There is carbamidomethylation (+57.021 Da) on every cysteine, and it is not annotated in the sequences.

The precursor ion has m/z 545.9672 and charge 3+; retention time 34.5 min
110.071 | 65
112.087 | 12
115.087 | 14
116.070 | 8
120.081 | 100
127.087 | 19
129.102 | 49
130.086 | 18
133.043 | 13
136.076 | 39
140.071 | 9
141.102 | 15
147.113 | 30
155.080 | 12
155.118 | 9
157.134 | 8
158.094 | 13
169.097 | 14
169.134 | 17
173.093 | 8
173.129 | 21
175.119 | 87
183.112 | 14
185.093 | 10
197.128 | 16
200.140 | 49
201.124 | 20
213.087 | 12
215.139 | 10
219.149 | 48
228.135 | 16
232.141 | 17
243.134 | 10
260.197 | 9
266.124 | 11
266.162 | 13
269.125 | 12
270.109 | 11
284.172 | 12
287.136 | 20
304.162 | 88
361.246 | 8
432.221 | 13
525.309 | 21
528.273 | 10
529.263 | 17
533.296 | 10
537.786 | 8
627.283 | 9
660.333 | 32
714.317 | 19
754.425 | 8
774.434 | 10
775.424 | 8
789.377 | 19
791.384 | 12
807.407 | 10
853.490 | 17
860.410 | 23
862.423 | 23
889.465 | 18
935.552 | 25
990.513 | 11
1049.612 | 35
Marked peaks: 110.071 = imm H, 120.081 = imm F, 129.102 = y1-H2O, 130.086 = y1-NH3, 147.113 = y1, 219.149 = a2, 270.109 = internal-GDP, 304.162 = b3, 525.309 = y9²⁺, 754.425 = y6, 853.490 = y7, 1049.612 = y9
Potential peptides:
- FVGDPAPVVNDIHKK [0.85]
Cleavages seen: 5 of 14
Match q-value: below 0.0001
Protein: Dystroglycan 1 (DAG1, Q28685)
Protein's organism: Oryctolagus cuniculus
Observed mass: 1634.880 Da
Order taken from the database: F1-G3, D4-A6, P7-V8, N10-K14

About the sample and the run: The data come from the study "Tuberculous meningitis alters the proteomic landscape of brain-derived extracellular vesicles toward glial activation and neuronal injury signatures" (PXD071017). The sample was taken from Oryctolagus cuniculus. Experimental condition: material: brain-derived extracellular vesicles. For digestion, trypsin was used. Acquisition instrument: Orbitrap Exploris 240.